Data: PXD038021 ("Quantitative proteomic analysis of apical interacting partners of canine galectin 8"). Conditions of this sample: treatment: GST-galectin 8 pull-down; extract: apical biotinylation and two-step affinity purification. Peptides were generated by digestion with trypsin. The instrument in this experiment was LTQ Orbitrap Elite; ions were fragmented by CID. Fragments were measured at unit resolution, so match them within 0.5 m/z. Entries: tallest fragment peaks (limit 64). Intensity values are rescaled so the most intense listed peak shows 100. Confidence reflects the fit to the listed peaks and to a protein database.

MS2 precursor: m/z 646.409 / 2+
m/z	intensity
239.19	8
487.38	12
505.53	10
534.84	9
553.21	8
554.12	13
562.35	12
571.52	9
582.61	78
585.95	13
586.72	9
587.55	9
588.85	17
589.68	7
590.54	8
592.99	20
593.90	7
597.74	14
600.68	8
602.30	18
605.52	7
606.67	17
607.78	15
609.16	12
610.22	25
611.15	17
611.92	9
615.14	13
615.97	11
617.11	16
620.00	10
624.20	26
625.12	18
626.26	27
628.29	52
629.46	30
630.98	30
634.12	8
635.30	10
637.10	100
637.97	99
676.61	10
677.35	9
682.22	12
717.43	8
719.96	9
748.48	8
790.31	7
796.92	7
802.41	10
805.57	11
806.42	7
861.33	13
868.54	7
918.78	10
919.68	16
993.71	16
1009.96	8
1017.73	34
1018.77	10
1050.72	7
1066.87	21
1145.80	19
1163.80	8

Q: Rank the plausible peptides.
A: KPGPVQVVLVQK [confident]

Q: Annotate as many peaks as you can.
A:
- y4, 487.38
- y9^2+, 505.53
- y11^2+, 582.61
- prec-18^2+, 637.10
- b8, 805.57
- b8 13C, 806.42
- b9, 918.78
- y9, 1009.96
- b10, 1017.73
- b10 13C, 1018.77
- y10, 1066.87
- b11, 1145.80
- y11, 1163.80

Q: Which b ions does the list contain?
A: b8, b9, b10 and b11.